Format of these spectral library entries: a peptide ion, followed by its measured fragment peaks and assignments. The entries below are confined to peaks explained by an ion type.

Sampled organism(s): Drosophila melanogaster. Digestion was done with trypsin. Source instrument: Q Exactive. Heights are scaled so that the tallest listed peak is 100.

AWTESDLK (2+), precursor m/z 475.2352
84.045   6.8 "imm. E-H2O"
84.081   54.5 "imm. K-NH3"
86.097   61.7 "imm. L/I"
129.102   100.0 "y1-H2O"
130.086   15.7 "y1-NH3"
147.113   32.5 "y1"
159.092   18.8 "imm. W"
230.129   68.8 "a2"
231.097   13.7 "internal-TE"
242.186   7.3 "y2-H2O"
258.123   49.9 "b2"
260.197   63.5 "y2"
337.671   7.6 "y6-H2O^2+"
375.223   6.8 "y3"
431.203   7.4 "y7-NH3^2+"
433.156   18.5 "internal-TESD"
462.255   25.8 "y4"
591.296   17.0 "y5"
692.345   86.8 "y6"
Estimated probability: 99%